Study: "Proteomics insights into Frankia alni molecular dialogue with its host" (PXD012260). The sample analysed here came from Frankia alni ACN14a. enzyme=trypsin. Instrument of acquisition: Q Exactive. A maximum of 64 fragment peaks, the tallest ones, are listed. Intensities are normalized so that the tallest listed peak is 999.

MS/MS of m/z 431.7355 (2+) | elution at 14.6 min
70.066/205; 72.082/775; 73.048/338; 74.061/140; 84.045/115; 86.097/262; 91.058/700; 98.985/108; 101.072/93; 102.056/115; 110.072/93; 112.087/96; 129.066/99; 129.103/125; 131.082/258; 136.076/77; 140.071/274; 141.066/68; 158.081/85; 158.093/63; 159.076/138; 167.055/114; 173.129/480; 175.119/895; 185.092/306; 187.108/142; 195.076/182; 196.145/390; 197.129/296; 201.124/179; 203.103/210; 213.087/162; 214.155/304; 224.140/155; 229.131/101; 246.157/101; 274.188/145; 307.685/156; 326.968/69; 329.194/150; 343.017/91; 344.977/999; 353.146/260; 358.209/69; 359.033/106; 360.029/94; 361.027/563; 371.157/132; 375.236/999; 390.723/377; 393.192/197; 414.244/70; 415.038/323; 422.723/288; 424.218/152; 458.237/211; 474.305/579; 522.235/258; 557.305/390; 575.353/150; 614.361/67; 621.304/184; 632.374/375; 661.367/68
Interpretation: ETGTVTVR
Estimated confidence: 99%
Also possible: -
PTMs: none
Formula: C35H63N11O14
Theoretical neutral mass: 861.4556 Da
Matched intensity: 33%
Bonds covered: 6 of 7
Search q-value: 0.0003
Stretches of unproven order: E1-T2
Annotated peaks:
72.082 imm. V
74.061 imm. T
84.045 imm. E-H2O
102.056 a1
112.087 imm. R-NH3
158.093 y1-NH3
175.119 y1
203.103 a2
213.087 b2-H2O
274.188 y2
307.685 y6-H2O(2+)
358.209 y3-NH3
371.157 b4-H2O
375.236 y3
474.305 y4
575.353 y5
614.361 y6-H2O
632.374 y6